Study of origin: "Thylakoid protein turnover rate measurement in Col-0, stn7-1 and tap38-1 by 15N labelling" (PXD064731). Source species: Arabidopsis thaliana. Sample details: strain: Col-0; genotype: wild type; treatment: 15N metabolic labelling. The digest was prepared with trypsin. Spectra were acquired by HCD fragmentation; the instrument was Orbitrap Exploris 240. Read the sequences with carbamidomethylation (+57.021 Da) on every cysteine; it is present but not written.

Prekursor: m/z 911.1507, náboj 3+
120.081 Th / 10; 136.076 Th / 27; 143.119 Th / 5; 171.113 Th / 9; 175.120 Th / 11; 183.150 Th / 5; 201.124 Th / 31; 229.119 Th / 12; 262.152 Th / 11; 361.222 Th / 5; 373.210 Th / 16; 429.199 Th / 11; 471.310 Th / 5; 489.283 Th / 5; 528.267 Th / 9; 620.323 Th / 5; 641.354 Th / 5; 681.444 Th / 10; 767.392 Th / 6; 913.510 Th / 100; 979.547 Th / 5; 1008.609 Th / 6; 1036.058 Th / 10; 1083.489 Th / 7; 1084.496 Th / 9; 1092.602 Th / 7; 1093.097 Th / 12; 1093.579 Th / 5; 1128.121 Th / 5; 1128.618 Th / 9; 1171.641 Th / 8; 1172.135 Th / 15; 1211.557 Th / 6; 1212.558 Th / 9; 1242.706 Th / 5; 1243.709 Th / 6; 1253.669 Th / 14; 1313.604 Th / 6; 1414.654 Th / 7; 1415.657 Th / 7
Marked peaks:
201.124 a2
136.076 immonium Y
229.119 b2
175.120 y1
120.081 immonium F
681.444 y6
1212.558 b12-NH3 13C
1211.557 b12-NH3
471.310 y4
Putative peptide: DIYSALNAVSGHYVSFGPTAPIPAKR - 0.60
Measured neutral mass: 2730.430 Da